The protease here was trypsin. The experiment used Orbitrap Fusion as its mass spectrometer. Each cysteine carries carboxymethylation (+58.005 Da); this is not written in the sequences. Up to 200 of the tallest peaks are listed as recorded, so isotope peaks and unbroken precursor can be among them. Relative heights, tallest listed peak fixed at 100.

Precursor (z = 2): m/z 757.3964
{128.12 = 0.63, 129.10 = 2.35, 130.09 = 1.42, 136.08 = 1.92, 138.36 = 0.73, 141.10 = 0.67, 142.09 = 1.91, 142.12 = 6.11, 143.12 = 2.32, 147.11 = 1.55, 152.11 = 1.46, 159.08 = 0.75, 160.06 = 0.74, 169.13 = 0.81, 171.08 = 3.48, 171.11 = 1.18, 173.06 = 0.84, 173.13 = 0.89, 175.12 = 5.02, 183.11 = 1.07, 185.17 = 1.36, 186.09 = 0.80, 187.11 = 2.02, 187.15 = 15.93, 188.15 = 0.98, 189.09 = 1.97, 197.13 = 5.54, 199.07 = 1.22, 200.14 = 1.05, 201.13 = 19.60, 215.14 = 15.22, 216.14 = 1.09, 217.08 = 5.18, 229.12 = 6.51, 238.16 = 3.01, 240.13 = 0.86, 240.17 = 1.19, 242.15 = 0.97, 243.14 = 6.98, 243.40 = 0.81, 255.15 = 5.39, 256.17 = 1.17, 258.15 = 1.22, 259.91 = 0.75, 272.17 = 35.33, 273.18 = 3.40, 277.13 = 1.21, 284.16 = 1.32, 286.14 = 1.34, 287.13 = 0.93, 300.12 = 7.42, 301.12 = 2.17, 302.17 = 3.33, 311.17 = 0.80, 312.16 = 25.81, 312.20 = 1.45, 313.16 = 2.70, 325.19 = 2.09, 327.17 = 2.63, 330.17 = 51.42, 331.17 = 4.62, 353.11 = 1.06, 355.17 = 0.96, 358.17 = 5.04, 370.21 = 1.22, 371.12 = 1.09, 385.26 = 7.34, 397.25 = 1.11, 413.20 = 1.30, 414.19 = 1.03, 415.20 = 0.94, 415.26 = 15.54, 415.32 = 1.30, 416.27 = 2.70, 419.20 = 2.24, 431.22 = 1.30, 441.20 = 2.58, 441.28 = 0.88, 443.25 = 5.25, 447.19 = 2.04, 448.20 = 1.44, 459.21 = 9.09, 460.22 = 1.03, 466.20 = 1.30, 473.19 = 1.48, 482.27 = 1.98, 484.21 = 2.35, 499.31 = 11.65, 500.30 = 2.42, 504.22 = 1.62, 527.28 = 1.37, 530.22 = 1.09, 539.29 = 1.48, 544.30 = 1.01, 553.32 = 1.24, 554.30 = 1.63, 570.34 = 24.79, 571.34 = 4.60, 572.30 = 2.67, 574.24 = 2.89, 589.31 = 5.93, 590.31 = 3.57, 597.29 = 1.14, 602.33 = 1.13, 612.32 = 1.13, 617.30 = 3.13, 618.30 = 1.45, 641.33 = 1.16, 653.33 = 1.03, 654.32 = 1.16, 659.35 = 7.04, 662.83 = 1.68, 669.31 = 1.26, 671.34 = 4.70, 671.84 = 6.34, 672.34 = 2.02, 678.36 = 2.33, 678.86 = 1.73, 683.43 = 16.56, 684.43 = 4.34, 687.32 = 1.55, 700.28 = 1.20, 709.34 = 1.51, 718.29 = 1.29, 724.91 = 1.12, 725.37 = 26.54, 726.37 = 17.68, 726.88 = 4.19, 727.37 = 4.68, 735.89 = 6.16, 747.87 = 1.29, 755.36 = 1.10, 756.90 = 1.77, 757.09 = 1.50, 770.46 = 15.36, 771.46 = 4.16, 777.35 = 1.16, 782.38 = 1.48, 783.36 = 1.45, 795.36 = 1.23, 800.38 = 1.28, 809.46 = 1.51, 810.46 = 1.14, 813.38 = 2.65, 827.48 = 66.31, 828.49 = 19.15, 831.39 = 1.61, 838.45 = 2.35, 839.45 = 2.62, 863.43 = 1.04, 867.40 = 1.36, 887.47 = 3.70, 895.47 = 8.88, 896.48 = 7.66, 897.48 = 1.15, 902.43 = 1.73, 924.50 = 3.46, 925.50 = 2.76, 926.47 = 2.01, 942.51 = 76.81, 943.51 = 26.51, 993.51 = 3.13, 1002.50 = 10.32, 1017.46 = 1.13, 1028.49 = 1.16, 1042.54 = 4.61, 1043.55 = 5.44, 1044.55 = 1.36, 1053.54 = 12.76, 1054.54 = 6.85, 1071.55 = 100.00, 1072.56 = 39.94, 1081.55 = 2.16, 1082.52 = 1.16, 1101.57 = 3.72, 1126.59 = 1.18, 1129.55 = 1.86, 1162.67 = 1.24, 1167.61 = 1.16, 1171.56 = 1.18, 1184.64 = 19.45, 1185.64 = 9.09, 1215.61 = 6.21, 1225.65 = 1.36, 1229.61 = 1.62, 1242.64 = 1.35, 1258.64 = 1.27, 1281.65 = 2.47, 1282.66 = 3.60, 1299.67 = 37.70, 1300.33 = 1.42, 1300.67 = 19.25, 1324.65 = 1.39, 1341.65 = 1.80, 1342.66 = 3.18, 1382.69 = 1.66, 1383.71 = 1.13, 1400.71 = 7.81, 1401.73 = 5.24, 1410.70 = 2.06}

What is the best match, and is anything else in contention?
1. IEEVSENGGLTLPR (confidence 0.95)

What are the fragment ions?
- 175.12: y1
- 272.17: y2
- 385.26: y3
- 827.48: y8
- 1043.55: y10
- 1400.71: y13
- 243.14: b2
- 687.32: b6
- 1028.49: b10
- 1129.55: b11
- 1242.64: b12
- 255.15: y2-NH3
- 809.46: y8-H2O
- 1382.69: y13-H2O
- 669.31: b6-H2O
- 783.36: b7-H2O
- 215.14: a2
- 216.14: a2 isotope
- 273.18: y2 isotope
- 810.46: y8-H2O isotope
- 828.49: y8 isotope
- 1044.55: y10 isotope
- 1401.73: y13 isotope

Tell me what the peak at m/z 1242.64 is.
Ion b12 is the peak at m/z 1242.64: the first 12 residues (IEEVSENGGLTL), charge 1+.

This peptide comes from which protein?
non-specific serine/threonine protein kinase (LMTK3, A0A8D1YN91), residues 1031 to 1044 (shared; other genes: 7).